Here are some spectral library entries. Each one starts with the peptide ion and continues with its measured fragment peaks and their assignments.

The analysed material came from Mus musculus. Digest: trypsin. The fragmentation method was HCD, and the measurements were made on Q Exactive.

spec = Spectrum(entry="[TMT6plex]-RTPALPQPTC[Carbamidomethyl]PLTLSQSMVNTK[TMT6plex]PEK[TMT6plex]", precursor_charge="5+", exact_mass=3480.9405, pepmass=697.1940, data={101.071: (15, "immonium Q"), 102.055: (13, "immonium E"), 110.071: 36, 120.081: 24, 133.043: (22, "immonium C(cam)"), 136.075: 23, 155.081: 10, 175.119: 30, 183.149: 23, 187.144: (12, "LT-CO internal"), 213.086: 15, 215.138: (10, "LT internal"), 216.098: (12, "SQ internal"), 223.107: 10, 226.118: (14, "PQ internal"), 230.170: (85, "cleaved tag"), 248.180: 81, 272.171: 29, 294.181: (26, "PLT-H2O internal"), 312.191: (13, "PLT internal"), 337.579: 12, 345.225: 13, 376.275: (56, "y1"), 459.332: 10, 459.584: 12, 480.316: (11, "y4(2+)"), 483.307: 10, 497.305: (75, "b7(2+)"), 530.842: (13, "y5(2+)"), 554.977: 12, 587.349: (25, "b9-H2O(2+)"), 587.862: (42, "y6(2+)"), 596.355: (29, "b9(2+)"), 602.370: (62, "y3"), 630.866: 20, 637.396: (37, "y7(2+)"), 659.916: 11, 661.569: 10, 662.376: 29, 662.865: 13, 667.361: (11, "b10-H2O(2+)"), 673.369: 10, 676.369: (100, "b10(2+)"), 680.915: 30, 681.166: 32, 702.919: (21, "y8(2+)"), 716.347: 13, 746.433: (49, "y9(2+)"), 768.494: (20, "b5"), 781.438: (31, "b12(2+)"), 810.462: (22, "y10(2+)"), 822.956: (38, "b13-H2O(2+)"), 831.962: (28, "b13(2+)"), 853.976: (28, "y11(2+)"), 855.176: 15, 876.509: 10, 966.401: 13, 982.533: 20, 993.605: (14, "b7"), 1031.610: 11, 1033.281: 12, 1833.446: 10, 1835.402: 12, 1837.406: 15})
Match probability: 99%

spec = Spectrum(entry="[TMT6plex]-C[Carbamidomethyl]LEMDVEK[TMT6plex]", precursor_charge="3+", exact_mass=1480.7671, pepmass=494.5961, data={101.035: 4, 102.055: (21, "immonium E"), 104.053: (45, "immonium M"), 110.071: 88, 112.087: 4, 113.071: 4, 120.081: 3, 136.075: 14, 156.077: 3, 167.081: 4, 169.133: 5, 173.149: 4, 176.159: 4, 181.606: 3, 187.107: 20, 188.160: 5, 197.128: 4, 201.123: (12, "VE-CO internal"), 203.102: 6, 213.649: 3, 219.079: (3, "MD-CO internal"), 229.118: (4, "VE internal"), 230.170: (80, "cleaved tag"), 238.148: 4, 244.157: (7, "y2-H2O(2+)"), 247.074: (16, "MD internal"), 248.180: 76, 253.093: 7, 257.171: 9, 297.165: 6, 307.661: 4, 313.243: 3, 329.238: 13, 336.696: 3, 359.214: 4, 362.205: (12, "a1"), 371.178: 18, 376.275: (100, "y1"), 390.200: (58, "b1"), 407.227: 3, 412.274: 4, 458.174: 4, 475.289: (12, "a2"), 487.307: (16, "y2-H2O"), 503.284: (37, "b2"), 505.317: (98, "y2"), 513.334: 6, 539.304: 8, 562.341: 4, 567.299: 10, 604.331: (13, "a3"), 604.385: (20, "y3"), 614.366: 4, 632.326: (81, "b3"), 652.389: 3, 660.006: 3, 719.413: (12, "y4"), 763.366: (10, "b4"), 806.407: 4, 878.393: (60, "b5"), 1030.906: 4, 1031.681: 3, 1033.367: 3, 1034.152: 4})
Match probability: 99%

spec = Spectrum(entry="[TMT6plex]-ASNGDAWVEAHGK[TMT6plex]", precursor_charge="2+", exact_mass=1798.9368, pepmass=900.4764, data={100.052: 7, 110.072: (21, "immonium H"), 138.055: 20, 156.123: 7, 159.092: (10, "immonium W"), 168.066: 7, 173.149: 10, 186.153: 7, 188.160: 7, 203.638: 6, 204.087: 6, 204.133: 6, 230.170: (100, "cleaved tag"), 257.686: 7, 257.790: 6, 258.391: 7, 272.172: 9, 273.212: (24, "a1"), 301.207: (34, "b1"), 337.391: 6, 337.550: 7, 376.275: (26, "y1"), 388.239: (16, "b2"), 433.297: (83, "y2"), 459.297: 8, 459.552: 6, 502.282: (15, "b3"), 559.303: (6, "b4"), 570.356: (53, "y3"), 641.393: (43, "y4"), 659.867: 8, 660.300: 7, 661.537: 9, 674.330: (84, "b5"), 745.367: (38, "b6"), 752.422: (7, "y5-H2O"), 770.436: (26, "y5"), 823.416: 6, 869.504: (19, "y6"), 891.470: (11, "p-H2O(2+)"), 903.451: (21, "a7"), 931.446: (42, "b7"), 1030.517: (27, "b8"), 1030.722: 8, 1031.562: 8, 1033.974: 9, 1055.583: (11, "y7"), 1126.620: (27, "y8"), 1159.557: (40, "b9"), 1230.594: (24, "b10"), 1298.668: (7, "y10"), 1367.656: (11, "b11"), 1499.743: (12, "y12"), 1570.773: 7, 1627.815: 8, 1641.819: 9, 1642.820: 17, 1644.828: 16, 1645.823: 22, 1831.456: 9, 1833.409: 10, 1835.394: 6, 1837.126: 9, 1839.129: 8})
Match probability: 99%

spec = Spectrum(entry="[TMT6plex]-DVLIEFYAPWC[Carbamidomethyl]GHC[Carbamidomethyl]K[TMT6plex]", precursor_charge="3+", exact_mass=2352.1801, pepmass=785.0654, data={101.071: 5, 102.055: (10, "immonium E"), 103.054: 4, 110.071: (23, "immonium H"), 119.049: 3, 120.080: (100, "immonium F"), 125.071: 12, 133.042: (6, "immonium C(cam)"), 136.075: (74, "immonium Y"), 141.102: (3, "AP-CO internal"), 157.097: 3, 159.091: (9, "immonium W"), 165.102: 3, 167.081: 4, 167.092: (3, "GH-CO internal"), 169.096: (3, "AP internal"), 185.091: 3, 195.087: (4, "GH internal"), 207.112: 3, 227.102: 3, 230.169: (32, "cleaved tag"), 243.133: (4, "IE internal"), 248.180: 33, 256.143: (17, "PW-CO internal"), 283.143: 4, 284.138: (16, "PW internal"), 298.138: 5, 337.185: (10, "y3(2+)"), 345.196: (16, "b1"), 355.117: (4, "C[Carbamidomethyl]GH internal"), 365.695: (3, "y4(2+)"), 376.274: (22, "y1"), 387.132: 5, 400.240: 3, 416.269: (7, "a2"), 444.169: (4, "PWC[Carbamidomethyl] internal"), 444.264: (21, "b2"), 445.711: (10, "y5(2+)"), 458.168: 5, 507.314: 3, 529.353: (4, "a3"), 530.237: (3, "y6-NH3(2+)"), 536.305: (35, "y2"), 538.750: (6, "y6(2+)"), 557.348: (40, "b3"), 571.252: 4, 587.276: (12, "y7(2+)"), 610.253: 3, 638.248: (3, "PWC[Carbamidomethyl]GH internal"), 642.436: (3, "a4"), 670.431: (26, "b4"), 673.362: (10, "y3"), 707.429: 6, 730.384: (19, "y4"), 771.478: (4, "a5"), 799.473: (57, "b5"), 890.414: (15, "y5"), 918.546: (5, "a6"), 946.541: (28, "b6"), 1076.493: (5, "y6"), 1081.608: (3, "a7"), 1109.603: (7, "b7"), 1173.545: (11, "y7"), 1180.641: (5, "b8")})
Match probability: 99%